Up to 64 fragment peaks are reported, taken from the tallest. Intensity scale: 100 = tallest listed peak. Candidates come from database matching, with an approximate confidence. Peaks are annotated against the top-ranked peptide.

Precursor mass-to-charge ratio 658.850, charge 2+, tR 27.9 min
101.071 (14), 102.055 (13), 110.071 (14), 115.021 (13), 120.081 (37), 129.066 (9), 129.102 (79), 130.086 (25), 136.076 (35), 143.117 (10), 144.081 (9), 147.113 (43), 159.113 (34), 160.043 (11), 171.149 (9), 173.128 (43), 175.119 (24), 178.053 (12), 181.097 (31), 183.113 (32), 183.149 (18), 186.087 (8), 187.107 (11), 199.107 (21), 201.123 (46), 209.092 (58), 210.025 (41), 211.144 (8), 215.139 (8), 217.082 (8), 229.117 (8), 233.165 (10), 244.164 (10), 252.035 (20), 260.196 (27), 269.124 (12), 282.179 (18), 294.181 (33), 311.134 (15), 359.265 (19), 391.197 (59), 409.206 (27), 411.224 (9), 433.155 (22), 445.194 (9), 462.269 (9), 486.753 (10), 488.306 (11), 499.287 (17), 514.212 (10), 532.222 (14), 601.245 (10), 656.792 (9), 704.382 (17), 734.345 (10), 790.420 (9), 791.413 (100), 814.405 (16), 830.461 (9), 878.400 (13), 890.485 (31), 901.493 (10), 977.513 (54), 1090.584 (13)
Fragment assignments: 147.113 is y1 | 260.196 is y2 | 359.265 is y3 | 488.306 is y4 | 704.382 is y6 | 791.413 is y7 | 890.485 is y8 | 977.513 is y9 | 129.102 is y1-H2O | 130.086 is y1-NH3 | 209.092 is b2-H2O | 409.206 is b4-H2O | 102.055 is a1 | 199.107 is a2 | 433.155 is int(SSEQ(deam)) | 445.194 is int(SEQ(deam)V)
Possible identities:
1. EPISVSSEQ(deam)VLK (high)
Modified residues: deamidation on Q9; Molecular formula: C57H97N13O22; Calculated monoisotopic mass: 1315.6871 Da; Share of listed intensity explained: 40%; Bonds covered: 8 of 11; Observed mass: 1315.685 Da; Stretches of unproven order: E1-I3, S7-E8

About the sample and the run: The sample derives from Homo sapiens. Proteolytic enzyme: trypsin. The fragmentation method was HCD.